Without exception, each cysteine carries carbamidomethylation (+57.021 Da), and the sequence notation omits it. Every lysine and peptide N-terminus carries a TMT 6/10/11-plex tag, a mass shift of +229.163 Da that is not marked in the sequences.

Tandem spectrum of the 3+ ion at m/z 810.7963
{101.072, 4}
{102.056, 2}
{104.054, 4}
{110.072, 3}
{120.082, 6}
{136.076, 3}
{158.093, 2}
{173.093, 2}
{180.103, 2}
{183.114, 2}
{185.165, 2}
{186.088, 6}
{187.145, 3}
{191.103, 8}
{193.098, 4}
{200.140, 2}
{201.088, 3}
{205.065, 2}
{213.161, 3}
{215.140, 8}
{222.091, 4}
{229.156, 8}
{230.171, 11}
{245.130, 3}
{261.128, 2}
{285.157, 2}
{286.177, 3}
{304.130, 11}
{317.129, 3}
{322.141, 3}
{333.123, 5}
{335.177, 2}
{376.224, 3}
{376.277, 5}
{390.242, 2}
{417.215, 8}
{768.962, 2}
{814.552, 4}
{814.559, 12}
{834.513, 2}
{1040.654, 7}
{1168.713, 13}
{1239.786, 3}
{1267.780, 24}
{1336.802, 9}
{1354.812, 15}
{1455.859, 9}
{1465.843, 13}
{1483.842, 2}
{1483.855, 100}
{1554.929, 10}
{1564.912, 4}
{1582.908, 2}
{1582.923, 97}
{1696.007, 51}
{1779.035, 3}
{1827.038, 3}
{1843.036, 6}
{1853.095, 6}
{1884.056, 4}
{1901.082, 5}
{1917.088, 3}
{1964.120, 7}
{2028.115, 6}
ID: AGVKPEQVSEVIM[+15.9949]GQVLTA
Assignment confidence: 99%
Modified residues: oxidation on M13; Calculated monoisotopic mass: 2429.3605 Da; Mass error: +2.7 ppm; Bond coverage: 11 of 18; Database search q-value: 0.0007; Organism: Cupriavidus necator; Observed mass: 2429.367 Da; Residues the ladder does not order: A1-K4, P5-E6, G14-Q15, V16-L17, T18-A19
Labelled peaks:
  101.07 Imm-Q
  102.06 Imm-E
  104.05 Imm-M
  158.09 int. GQ-CO
  173.09 y2-H2O
  185.17 int. VI-CO
  186.09 int. GQ
  187.15 int. LT-CO
  191.10 y2
  205.07 int. M[+15.9949]G
  213.16 int. VI
  215.14 int. LT
  230.17 whole tag
  261.13 int. IM[+15.9949]
  285.16 int. GQV
  286.18 y3-H2O
  333.12 int. M[+15.9949]GQ
  417.22 int. VIM[+15.9949]G
  814.55 b4
  1040.65 b6
  1168.71 b7
  1239.79 a8
  1267.78 b8
  1336.80 b9-H2O
  1354.81 b9
  1455.86 a10
  1465.84 b10-H2O
  1483.86 b10
  1554.93 a11
  1564.91 b11-H2O
  1582.92 b11
  1696.01 b12
  1779.04 b13-CH4SO
  1843.04 b13
  1964.12 b15-CH4SO
  2028.12 b15

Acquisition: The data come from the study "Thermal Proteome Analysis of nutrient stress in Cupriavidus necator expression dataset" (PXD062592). The origin of the sample is Cupriavidus necator H16. Sample conditions: strain: H16; material: cells. The digest was prepared with trypsin. The mass spectrometer was Q Exactive. Note that fragments of known charge are reported as if singly charged.